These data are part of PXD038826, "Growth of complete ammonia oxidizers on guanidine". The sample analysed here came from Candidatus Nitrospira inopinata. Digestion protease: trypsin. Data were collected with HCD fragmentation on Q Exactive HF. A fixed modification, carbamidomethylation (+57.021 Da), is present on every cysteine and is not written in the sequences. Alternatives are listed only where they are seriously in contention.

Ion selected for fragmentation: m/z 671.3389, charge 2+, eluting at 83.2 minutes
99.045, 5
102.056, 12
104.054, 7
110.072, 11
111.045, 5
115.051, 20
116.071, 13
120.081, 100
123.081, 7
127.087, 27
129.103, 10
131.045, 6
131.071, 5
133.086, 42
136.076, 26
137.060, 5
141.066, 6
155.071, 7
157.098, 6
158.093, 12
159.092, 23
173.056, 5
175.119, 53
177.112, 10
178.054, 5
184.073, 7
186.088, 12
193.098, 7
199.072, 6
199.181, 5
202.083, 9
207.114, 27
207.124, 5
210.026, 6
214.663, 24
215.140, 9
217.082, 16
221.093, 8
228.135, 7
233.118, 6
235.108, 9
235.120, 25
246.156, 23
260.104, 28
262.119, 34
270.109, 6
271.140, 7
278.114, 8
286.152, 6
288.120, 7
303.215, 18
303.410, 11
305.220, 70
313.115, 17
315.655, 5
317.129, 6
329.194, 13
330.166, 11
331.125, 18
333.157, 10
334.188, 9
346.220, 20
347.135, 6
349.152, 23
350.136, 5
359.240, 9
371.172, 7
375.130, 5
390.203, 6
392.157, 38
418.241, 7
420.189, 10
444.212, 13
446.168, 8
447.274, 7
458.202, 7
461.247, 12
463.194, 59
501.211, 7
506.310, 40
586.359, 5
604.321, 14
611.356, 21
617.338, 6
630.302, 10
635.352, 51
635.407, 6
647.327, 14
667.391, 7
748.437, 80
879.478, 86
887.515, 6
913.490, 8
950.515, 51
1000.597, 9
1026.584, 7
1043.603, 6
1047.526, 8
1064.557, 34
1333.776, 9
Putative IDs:
* [Carbamyl]-SFNAMLEFLAR (fairly high, 90%)
Calculated monoisotopic mass: 1340.6547 Da | Precursor error: +6.4 ppm | Matched intensity: 48% | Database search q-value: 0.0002 | Organism: Candidatus Nitrospira | Observed mass: 1340.663 Da | Residues whose order the peaks leave open: none
Interpreted peaks:
mz,ion
102.056,imm E
104.054,imm M
120.081,imm F
131.045,b1
158.093,y1-NH3
175.119,y1
186.088,NA internal
246.156,y2
260.104,b2-H2O
262.119,FN internal
278.114,b2
317.129,NAM internal
333.157,FNA internal
359.240,y3
375.130,b3-NH3
390.203,LEF internal
392.157,b3
446.168,b4-NH3
463.194,b4
506.310,y4
617.338,y5-H2O
635.352,y5
748.437,y6
879.478,y7
950.515,y8
1047.526,y9-NH3
1064.557,y9